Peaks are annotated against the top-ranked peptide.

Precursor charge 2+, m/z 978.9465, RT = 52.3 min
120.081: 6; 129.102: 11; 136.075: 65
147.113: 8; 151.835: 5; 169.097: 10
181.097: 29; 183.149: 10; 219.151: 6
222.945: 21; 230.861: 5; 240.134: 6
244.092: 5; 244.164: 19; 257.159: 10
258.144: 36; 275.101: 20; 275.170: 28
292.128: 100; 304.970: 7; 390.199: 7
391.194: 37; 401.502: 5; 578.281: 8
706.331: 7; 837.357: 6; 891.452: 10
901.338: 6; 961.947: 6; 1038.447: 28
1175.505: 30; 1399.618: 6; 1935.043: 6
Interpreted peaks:
147.113,y_1 +K
275.170,y_2 +Q
390.199,y_3 +D
578.281,y_5 +TS
706.331,y_6 +Q
1038.447,y_9 +SNM
1175.505,y_10 +H
292.128,b_2 +YQ
391.194,b_3 +V
129.102,y_1-H2O
257.159,y_2-H2O
258.144,y_2-NH3
275.101,b_2-NH3
244.092,int. DQ
120.081,imm F
136.075,imm Y
First choice: YQVFMLHSNMQTSDQK (99%)
Intensity explained: 71%; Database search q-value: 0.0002; From protein: 3'-5' RNA helicase YTHDC2 (Ythdc2, B2RR83); Location: 671-686; Measured neutral mass: 1955.878 Da; Stretches of unproven order: Y1-Q2, F4-L6, S8-M10, T12-S13

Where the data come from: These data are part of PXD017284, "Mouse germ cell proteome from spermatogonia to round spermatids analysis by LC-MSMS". Origin (species): Mus musculus. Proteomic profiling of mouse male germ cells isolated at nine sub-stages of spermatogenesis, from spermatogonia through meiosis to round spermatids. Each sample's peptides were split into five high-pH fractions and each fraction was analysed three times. Sample conditions: material: male germ cells; fraction: fraction 4. The sample was digested using trypsin. The peptide ions were fragmented by HCD; the mass spectrometer was Q Exactive HF.